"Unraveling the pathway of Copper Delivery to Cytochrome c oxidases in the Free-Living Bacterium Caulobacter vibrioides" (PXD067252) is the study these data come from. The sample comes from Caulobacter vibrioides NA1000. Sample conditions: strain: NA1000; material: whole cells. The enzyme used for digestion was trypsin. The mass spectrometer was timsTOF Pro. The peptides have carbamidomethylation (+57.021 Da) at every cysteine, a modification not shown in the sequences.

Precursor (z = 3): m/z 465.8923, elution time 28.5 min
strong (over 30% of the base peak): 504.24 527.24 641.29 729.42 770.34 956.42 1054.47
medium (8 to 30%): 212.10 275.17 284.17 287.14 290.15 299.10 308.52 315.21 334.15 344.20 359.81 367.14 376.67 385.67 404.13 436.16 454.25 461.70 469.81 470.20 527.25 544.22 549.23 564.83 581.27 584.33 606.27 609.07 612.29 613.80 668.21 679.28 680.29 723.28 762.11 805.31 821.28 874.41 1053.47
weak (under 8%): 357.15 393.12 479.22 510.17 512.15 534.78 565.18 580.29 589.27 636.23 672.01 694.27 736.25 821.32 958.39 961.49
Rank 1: ATGLPWEHEAER
Reliability: 0.99
PTMs: none
Molecular formula: C61H90N18O20
Matched intensity: 47%
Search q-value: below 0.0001
Taxon: Caulobacter vibrioides
Observed mass: 1394.655 Da
Peak assignments: 504.24 = y(4)+, 641.29 = y(5)+, 770.34 = y(6)+, 385.67 = y(6)++, 956.42 = y(7)+, 1053.47 = y(8)+, 527.24 = y(8)++, 612.29 = y(10)++, 287.14 = y(2)-NH3+, 376.67 = y(6)-H2O++, 470.20 = y(7)-NH3++, 212.10 = b(3)-H2O+, 874.41 = b(8)-H2O+, 679.28 = internal PWEHE